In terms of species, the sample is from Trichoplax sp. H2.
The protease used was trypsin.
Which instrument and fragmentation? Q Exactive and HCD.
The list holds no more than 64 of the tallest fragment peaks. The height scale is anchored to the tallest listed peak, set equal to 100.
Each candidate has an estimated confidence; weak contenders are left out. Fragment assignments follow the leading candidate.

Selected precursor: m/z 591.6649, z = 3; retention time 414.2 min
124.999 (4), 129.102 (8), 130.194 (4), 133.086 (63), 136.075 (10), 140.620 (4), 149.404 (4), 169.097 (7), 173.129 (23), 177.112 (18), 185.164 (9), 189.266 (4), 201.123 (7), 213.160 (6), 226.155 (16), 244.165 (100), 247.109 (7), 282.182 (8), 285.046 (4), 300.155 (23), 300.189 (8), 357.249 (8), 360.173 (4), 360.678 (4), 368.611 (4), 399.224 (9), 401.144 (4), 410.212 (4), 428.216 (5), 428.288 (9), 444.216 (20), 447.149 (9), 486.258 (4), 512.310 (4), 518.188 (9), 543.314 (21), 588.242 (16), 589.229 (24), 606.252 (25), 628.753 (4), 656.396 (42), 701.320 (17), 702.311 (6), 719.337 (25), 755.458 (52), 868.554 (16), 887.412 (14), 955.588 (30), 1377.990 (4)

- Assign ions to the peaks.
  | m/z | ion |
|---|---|
| 244.17 | y(2) +PK |
| 357.25 | y(3) +L |
| 428.29 | y(4) +A |
| 543.31 | y(5) +D |
| 656.40 | y(6) +L |
| 755.46 | y(7) +V |
| 868.55 | y(8) +L |
| 955.59 | y(9) +S |
| 606.25 | b(6) |
| 719.34 | b(7) +L |
| 129.10 | y(1)-H2O |
| 226.16 | y(2)-H2O |
| 447.15 | b(4)-NH3 |
| 518.19 | b(5)-NH3 |
| 588.24 | b(6)-H2O |
| 589.23 | b(6)-NH3 |
| 701.32 | b(7)-H2O |
| 702.31 | b(7)-NH3 |
| 173.13 | internal-SL-CO |
| 185.16 | internal-LV-CO |
| 201.12 | internal-SL |
| 213.16 | internal-LV |
| 282.18 | internal-ALP |
| 300.16 | internal-LDA |
| 300.19 | internal-LVS |
| 399.22 | internal-VLDA |
| 136.08 | imm. Y |

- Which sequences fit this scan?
  #1 QYGDAALVSLVLDALPK - 99%